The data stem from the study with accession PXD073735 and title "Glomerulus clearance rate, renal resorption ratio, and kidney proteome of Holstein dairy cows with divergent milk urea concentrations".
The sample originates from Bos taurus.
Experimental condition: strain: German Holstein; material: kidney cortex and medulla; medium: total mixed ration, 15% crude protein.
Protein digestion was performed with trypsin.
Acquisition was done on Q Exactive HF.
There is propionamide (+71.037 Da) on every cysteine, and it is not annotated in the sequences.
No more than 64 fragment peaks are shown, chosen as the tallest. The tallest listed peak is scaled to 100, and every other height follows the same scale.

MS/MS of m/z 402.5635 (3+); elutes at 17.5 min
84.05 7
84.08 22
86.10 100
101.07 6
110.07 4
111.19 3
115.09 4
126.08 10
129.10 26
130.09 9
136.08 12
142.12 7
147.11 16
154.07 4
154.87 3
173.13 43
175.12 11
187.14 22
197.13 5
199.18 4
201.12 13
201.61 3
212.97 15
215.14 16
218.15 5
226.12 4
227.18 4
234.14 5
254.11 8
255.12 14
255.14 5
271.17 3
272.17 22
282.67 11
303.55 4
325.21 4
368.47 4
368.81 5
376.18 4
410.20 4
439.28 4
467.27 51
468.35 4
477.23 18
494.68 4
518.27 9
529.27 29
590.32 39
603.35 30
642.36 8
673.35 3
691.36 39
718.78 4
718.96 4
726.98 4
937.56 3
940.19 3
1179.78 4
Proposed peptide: AARPAPLGAEPR - fairly high
Modified residues: none; Mass error: +0.8 ppm; Bond coverage: 5 of 11; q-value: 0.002; Protein: ENDOD1 protein (ENDOD1, A7YY77); Residues whose order the peaks leave open: A1-A5, G8-E10
Peak identities:
immonium E-H2O 84.05
immonium L/I 86.10
a2 115.09
y1 175.12
b5^2 234.14
y2-NH3 255.14
y2 272.17
b6^2 282.67
a5 439.28
b5 467.27
y5 529.27
y6 642.36
Another precursor seems to contribute: ITITNDK, 2+, precursor 402.73. Ions: y1 147.11, b2 215.14, y3 376.18, y4 477.23, y5 590.32, y6 691.36